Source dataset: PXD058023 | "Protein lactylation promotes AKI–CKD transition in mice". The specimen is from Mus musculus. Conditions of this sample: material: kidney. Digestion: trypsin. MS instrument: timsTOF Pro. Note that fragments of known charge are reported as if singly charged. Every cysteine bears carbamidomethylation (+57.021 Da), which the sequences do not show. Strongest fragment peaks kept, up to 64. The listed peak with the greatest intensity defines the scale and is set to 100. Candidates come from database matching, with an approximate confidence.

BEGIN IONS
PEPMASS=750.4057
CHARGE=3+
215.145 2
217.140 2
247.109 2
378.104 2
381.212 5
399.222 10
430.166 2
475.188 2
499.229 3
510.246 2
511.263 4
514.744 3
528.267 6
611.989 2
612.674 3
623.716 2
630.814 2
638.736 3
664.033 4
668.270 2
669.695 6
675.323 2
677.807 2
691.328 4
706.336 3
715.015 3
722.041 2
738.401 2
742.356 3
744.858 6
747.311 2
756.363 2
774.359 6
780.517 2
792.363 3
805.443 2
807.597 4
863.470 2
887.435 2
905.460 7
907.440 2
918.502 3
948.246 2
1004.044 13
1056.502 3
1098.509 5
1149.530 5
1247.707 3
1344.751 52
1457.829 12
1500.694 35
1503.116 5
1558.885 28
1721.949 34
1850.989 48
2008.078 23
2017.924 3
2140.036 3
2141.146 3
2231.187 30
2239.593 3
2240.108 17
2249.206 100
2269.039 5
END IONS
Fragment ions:
- y(9), 1247.707
- y(10), 1344.751
- y(11), 1457.829
- y(12), 1558.885
- y(13), 1721.949
- y(14), 1850.989
- y(16)²⁺, 1004.044
- y(16)³⁺, 669.695
- b(4), 399.222
- b(5), 528.267
- b(6), 691.328
- b(8), 905.460
- b(4)-H2O, 381.212
- b(7)-H2O, 774.359
- parent, 2249.206
First choice: ELGVEYTLPPLHFQK[hydroxyisobutyryl]VHR 25%
Precursor neutral mass: 2248.195 Da